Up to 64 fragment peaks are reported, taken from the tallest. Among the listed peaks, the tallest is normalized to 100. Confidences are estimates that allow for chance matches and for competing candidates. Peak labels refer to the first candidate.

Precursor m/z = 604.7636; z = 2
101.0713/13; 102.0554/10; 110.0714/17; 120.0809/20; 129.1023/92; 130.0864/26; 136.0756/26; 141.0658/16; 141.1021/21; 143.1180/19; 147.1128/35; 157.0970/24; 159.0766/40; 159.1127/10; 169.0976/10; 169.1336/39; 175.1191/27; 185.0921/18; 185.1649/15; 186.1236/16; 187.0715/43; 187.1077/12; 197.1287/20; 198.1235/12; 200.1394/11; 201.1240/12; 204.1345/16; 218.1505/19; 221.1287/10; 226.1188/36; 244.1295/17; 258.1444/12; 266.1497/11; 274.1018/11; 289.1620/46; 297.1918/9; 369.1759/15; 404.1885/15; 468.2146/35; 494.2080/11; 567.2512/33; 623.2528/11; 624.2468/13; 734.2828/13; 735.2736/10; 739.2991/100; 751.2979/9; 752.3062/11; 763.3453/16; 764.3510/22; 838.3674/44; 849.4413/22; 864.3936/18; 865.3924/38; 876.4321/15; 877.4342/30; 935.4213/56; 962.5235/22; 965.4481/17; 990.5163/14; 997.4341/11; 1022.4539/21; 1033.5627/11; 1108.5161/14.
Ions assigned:
175.1191	y1 +R
289.1620	y3 +GG
404.1885	y4 +D
567.2512	y5 +Y
739.2991	y6 +D[Carbamidomethyl]
838.3674	y7 +V
935.4213	y8 +P
468.2146	y8 2+
1022.4539	y9 +S
187.0715	b2 +GE
274.1018	b3 +S
159.0766	a2
369.1759	int(PVD[Carbamidomethyl])
102.0554	E immonium
136.0756	Y immonium
Best candidate: GESPVD[Carbamidomethyl]YDGGR
How sure: 75%
Measured neutral mass: 1207.513 Da

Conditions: Material from Equus caballus was analysed. Sample details: material: embryo (conceptus). Protease used: trypsin. Mass spectrometer: Q Exactive HF. Fragmentation method: HCD.